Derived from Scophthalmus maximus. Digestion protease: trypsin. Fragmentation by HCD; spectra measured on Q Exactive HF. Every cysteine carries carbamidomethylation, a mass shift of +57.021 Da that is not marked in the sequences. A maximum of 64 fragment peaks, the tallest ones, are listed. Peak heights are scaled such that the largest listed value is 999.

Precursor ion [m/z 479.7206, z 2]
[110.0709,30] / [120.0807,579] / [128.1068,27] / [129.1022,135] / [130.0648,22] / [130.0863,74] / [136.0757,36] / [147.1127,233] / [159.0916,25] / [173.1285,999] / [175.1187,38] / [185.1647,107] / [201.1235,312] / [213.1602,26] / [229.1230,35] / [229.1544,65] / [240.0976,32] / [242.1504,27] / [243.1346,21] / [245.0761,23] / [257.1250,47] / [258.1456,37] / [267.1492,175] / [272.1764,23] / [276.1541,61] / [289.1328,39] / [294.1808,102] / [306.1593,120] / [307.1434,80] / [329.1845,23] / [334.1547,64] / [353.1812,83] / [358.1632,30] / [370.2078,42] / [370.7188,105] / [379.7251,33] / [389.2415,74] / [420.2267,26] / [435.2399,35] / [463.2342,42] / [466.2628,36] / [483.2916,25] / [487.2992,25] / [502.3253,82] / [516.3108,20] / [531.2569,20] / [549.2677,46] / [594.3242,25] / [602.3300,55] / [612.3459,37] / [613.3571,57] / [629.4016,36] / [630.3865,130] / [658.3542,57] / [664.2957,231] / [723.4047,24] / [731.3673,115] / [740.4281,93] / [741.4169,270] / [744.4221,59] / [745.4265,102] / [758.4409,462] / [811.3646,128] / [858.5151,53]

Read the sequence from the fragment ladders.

The precursor ion at m/z 479.7206 carries charge 2+, so its neutral mass is 957.427 Da.

y series from the C-terminal end, starting value H2O + H+ (19.018):
y1 147.1127: +128.0949 = K
y2 307.1434: +160.0307 = C(+57.02)
y3 420.2267: +113.0833 = L/I
y4 549.2677: +129.0410 = E
y5 664.2957: +115.0280 = D
y6 811.3646: +147.0689 = F
MH+ - last y ion: 147.07 = F

For the matched peptide, FFDELCK, the calculated mass is 957.427 Da. Caveat: nothing in these steps tells L from I.

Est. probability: 99%
Peak labels:
147.11: y1
307.14: y2
420.23: y3
549.27: y4
664.30: y5
811.36: y6
129.10: y1-18
130.09: y1-17
289.13: y2-18
531.26: y4-18
267.15: a2
358.16: internal-DEL
120.08: imm(F)